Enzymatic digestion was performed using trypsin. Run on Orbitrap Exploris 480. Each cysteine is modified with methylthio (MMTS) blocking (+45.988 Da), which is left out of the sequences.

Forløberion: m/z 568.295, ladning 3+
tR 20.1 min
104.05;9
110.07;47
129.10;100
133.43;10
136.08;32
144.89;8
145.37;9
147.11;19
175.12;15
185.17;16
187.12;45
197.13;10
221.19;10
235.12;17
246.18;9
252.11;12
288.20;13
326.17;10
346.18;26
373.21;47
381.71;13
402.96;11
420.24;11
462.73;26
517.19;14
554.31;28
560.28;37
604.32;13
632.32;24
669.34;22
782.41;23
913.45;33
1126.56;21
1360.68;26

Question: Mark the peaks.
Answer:
* 104.05 = imm(M)
* 110.07 = imm(H)
* 175.12 = y1
* 235.12 = internal PH
* 288.20 = y2
* 326.17 = b3-NH3
* 346.18 = b6 2+
* 554.31 = y4
* 560.28 = b5-NH3
* 632.32 = y10 2+
* 669.34 = y5
* 782.41 = y6
* 913.45 = y7
* 1126.56 = y9
* 1360.68 = y11

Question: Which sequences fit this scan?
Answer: DVKPHNVMIDHELR, probability 99%

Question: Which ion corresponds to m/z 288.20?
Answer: That peak, m/z 288.20, is y2: the last 2 residues (LR), charge 1+.

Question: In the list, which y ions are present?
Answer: y1, y2, y4, y5, y6, y7, y9, y10 and y11.